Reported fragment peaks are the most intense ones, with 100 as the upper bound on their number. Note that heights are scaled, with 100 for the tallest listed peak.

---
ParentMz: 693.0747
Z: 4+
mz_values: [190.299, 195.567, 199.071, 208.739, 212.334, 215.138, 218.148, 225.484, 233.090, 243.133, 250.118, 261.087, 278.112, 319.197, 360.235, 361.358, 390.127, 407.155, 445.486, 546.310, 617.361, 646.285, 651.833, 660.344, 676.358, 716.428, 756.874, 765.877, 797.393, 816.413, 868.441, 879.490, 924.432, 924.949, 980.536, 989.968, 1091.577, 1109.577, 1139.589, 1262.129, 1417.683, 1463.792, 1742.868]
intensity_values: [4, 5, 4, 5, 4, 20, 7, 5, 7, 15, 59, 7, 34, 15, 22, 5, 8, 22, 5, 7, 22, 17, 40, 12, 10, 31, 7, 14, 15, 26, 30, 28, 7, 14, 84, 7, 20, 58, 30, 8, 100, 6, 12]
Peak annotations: 360.235 [y3 +GKR], 546.310 [y5 +AD], 660.344 [y6 +N], 797.393 [y7 +H], 868.441 [y8 +A], 1139.589 [y11 +GTI], 651.833 [y12++ +Y], 1417.683 [y13 +D], 765.877 [y14++ +I], 816.413 [y15++ +T], 924.432 [y17++ +SE], 243.133 [b2 +IE], 646.285 [b7], 756.874 [y14-H2O++], 1742.868 [y16-H2O], 215.138 [a2]
Sequence: IEGAGM[+15.9949]AFESETIDYGTIAHNADGKR
Conf.: almost certain
Modifications: oxidation on M6
Calculated monoisotopic mass: 2768.2712 Da
Intensity explained: 44%
Cleavages seen: 13 of 25
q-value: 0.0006
From protein: DUF1573 domain-containing protein (Fjoh_1722, A5FJ62)
Neutral mass: 2768.270 Da
Order not fixed by the main ion series: I1-E2, G3-A7, F8-E9, S10-E11, G16-I18, A22-D23, G24-R26

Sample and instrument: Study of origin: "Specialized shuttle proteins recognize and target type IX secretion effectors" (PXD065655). The sample was prepared from Flavobacterium johnsoniae. Recorded for this sample: strain: CJ1827 (streptomycin-resistant derivative of ATCC 17061); material: cell lysate; medium: Casitone Yeast Extract (CYE); extract: anti-GFP co-immunoprecipitation after DSSO cross-linking. Protein digestion was performed with trypsin. Source instrument: Q Exactive Plus. Where isotope peaks gave a fragment's charge, it was converted to its singly charged m/z.